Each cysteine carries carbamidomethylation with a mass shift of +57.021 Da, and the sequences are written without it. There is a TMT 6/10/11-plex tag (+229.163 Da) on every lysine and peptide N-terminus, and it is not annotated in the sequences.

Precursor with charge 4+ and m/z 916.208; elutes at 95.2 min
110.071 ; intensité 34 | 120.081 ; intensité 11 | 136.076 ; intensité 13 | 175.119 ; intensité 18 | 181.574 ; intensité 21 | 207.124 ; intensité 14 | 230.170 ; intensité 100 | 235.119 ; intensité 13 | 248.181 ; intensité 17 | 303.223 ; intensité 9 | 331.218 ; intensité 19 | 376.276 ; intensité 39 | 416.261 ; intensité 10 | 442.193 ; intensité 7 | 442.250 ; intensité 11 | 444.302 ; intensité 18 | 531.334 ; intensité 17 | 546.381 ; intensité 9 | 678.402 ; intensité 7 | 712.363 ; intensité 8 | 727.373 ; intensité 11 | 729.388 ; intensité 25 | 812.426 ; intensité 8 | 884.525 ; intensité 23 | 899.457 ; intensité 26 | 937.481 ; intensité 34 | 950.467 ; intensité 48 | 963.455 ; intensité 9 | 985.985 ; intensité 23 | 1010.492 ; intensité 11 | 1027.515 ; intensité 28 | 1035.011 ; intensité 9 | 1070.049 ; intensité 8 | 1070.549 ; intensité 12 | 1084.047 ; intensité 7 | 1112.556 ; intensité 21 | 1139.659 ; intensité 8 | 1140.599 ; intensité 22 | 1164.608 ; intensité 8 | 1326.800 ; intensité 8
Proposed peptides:
1. TLSFGSDLNYATREDAPVGPHLQSM(+15.99)PSEQIR [90%]
Mods: oxidation on M25 | Share of listed intensity explained: 75% | Bond coverage: 14 of 30 | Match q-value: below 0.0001 | Precursor neutral mass: 3660.803 Da | Residues the ladder does not order: G5-D7, L8-N9, Y10-D15, P17-V18, P20-Q23, S24-M25, P26-E28, Q29-I30
Ion assignments: 175.119 (y1), 416.261 (y3), 729.388 (y6), 963.455 (y8), 331.218 (b1), 444.302 (b2), 531.334 (b3), 678.402 (b4), 937.481 (b7), 1164.608 (b9), 950.467 (b15^2), 985.985 (b16^2), 1084.047 (b18^2), 1112.556 (b19^2), 712.363 (y6-17), 812.426 (y7-64), 899.457 (y8-64), 1027.515 (y9-64), 1140.599 (y10-64), 303.223 (a1), 207.124 (internal PH-28), 235.119 (internal PH), 442.193 (internal PSEQ), 110.071 (Imm-H), 120.081 (Imm-F), 136.076 (Imm-Y), 230.170 (cleaved tag)

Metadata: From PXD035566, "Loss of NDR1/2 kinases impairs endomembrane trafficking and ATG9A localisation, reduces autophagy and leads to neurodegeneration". Sample species: Mus musculus. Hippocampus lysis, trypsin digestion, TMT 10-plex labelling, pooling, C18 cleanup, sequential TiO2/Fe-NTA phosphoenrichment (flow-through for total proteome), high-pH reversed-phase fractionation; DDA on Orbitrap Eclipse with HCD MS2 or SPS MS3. Recorded for this sample: strain: C57BL/6J background; material: hippocampus; time: postnatal day 20; extract: total proteome (phospho-enrichment flow-through), high-pH reversed-phase fraction; tmt mix: 5 control and 5 Ndr1/2 double knockout hippocampi; fraction: high-pH fraction 4. Proteolytic enzyme: trypsin. Instrument = Orbitrap Eclipse; fragmentation = HCD.